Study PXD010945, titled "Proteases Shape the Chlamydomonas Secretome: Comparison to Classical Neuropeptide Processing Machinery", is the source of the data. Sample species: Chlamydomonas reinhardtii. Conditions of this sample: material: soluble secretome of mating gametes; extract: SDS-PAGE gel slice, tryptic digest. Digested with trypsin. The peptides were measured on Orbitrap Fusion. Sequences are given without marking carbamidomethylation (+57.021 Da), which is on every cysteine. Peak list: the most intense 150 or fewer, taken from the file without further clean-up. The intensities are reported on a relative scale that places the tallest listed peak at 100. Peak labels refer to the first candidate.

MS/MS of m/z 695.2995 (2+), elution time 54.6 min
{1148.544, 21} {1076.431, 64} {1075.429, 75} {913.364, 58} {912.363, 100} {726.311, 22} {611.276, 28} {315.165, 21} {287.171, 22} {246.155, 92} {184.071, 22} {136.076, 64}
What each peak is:
* 136.076 = immonium Y
* 184.071 = b3-H2O
* 246.155 = y2
* 287.171 = a4
* 315.165 = b4
* 611.276 = y5
* 912.363 = y8
* 913.364 = y8 13C
* 1075.429 = y9
* 1076.431 = y9 13C
Best candidate: GSGLYGEDSYDAR (90%)
Modifications: none
Elemental formula: C58H84N16O24
Precursor mass error: +0.0 ppm
Intensity explained: 93%
Cleavages seen: 4 of 12
Neutral mass: 1388.584 Da